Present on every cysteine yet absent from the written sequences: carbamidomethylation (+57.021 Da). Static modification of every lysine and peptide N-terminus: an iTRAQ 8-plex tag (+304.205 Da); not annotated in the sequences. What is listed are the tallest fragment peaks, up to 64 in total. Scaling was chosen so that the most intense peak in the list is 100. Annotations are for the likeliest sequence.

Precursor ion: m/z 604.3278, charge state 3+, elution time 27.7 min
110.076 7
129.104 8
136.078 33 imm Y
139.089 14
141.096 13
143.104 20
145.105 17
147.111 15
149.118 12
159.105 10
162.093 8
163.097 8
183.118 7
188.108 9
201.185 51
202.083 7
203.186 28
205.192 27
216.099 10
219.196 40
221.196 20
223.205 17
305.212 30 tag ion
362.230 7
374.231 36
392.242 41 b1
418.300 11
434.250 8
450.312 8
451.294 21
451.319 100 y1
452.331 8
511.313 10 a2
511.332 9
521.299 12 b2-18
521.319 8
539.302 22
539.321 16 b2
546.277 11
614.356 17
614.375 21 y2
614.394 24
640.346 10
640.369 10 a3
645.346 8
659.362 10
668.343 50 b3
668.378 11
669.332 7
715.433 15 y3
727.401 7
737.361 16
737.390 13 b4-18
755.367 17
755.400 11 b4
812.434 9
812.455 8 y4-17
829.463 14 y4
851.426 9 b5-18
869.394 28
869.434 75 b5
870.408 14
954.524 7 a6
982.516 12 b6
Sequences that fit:
- SFESNLNTYK (confident)
Formula: C67[13C]14H127N19[15N]2O25
Precursor error: -5.9 ppm
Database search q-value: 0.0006
Protein match: ATP-dependent 6-phosphofructokinase (PFKP, A0ABI7YTJ9)
Measured neutral mass: 1809.962 Da

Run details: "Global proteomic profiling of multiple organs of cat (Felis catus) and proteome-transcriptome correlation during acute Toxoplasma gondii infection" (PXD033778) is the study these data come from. The sample material stems from Felis catus. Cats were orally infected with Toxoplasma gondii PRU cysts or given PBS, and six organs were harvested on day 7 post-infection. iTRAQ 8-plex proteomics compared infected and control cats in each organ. Conditions of this sample: time: 7 days post-infection. The protein sample was treated with trypsin for digestion. Instrument for these spectra: TripleTOF 5600.